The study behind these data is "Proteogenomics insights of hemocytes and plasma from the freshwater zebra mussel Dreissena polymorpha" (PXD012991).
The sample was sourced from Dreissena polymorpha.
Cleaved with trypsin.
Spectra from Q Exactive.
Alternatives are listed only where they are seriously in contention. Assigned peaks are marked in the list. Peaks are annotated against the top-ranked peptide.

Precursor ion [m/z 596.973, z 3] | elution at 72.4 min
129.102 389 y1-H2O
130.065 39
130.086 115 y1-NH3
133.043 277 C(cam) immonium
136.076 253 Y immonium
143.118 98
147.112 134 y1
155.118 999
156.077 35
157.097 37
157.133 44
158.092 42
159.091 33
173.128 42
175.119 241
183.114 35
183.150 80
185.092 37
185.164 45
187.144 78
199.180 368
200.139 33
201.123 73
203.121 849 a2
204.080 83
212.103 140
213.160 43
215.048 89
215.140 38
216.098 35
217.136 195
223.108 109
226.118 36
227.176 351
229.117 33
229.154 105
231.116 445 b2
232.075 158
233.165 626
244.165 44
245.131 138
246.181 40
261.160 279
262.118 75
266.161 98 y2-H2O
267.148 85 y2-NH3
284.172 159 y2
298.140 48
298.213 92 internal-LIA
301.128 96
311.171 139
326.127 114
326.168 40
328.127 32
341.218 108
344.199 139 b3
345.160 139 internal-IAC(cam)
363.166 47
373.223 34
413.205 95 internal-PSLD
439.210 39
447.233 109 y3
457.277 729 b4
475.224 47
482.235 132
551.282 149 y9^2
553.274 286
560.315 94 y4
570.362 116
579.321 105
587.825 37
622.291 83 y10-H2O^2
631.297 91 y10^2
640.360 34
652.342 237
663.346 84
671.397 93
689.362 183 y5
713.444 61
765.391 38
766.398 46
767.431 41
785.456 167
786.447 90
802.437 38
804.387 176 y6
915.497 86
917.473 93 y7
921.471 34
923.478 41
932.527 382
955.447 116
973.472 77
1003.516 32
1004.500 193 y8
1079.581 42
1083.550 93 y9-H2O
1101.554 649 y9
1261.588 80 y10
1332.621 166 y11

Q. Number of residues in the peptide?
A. Peptide length = 15 residues.

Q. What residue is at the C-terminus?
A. K, that is, lysine.

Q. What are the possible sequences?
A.
#1 VMLIAC(cam)PSLDELYHK (very strong)

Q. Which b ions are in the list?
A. b2, b3 and b4.

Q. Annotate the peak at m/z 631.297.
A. What appears at m/z 631.297 is y10^2, namely the last 10 residues (CPSLDELYHK), charge 2+.